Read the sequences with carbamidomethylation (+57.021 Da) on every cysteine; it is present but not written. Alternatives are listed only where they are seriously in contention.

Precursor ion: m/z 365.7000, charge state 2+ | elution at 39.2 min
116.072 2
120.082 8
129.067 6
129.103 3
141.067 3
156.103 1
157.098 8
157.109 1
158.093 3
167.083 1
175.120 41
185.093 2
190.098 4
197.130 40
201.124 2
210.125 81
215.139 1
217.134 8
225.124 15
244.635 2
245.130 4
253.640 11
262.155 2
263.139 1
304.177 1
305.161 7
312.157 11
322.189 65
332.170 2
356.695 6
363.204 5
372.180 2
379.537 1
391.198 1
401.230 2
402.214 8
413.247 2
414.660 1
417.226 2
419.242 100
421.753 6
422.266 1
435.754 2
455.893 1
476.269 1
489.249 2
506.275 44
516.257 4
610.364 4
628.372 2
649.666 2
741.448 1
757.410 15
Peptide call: [Gln->pyro-Glu]-QLSPFR
Certainty: highly likely
Modifications: cyclisation to pyroglutamate on the N-terminus; Chemical formula: C34H51N9O9; Matched intensity: 70%; Backbone bonds with an ion: 4 of 5; Protein match: Protein Wnt-9b (WNT9B, O14905); Species: Homo sapiens; Neutral mass: 729.385 Da; Residues whose order the peaks leave open: Q1-L2
Marked peaks: immonium F at 120.082, SP-CO internal at 157.098, y_1-H2O at 157.109, y_1-NH3 at 158.093, SP-H2O internal at 167.083, y_1 at 175.120, SP internal at 185.093, a_2 at 197.130, LS internal at 201.124, b_2 at 225.124, y_4-H2O++ at 244.635, y_4-NH3++ at 245.130, y_4++ at 253.640, y_2-H2O at 304.177, y_2-NH3 at 305.161, b_3 at 312.157, y_2 at 322.189, p-H2O++ at 356.695, b_4-H2O at 391.198, y_3-H2O at 401.230, y_3-NH3 at 402.214, y_3 at 419.242, y_4-NH3 at 489.249, y_4 at 506.275

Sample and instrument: The sample was sourced from Homo sapiens. For digestion, trypsin was used. Fragmentation technique: HCD.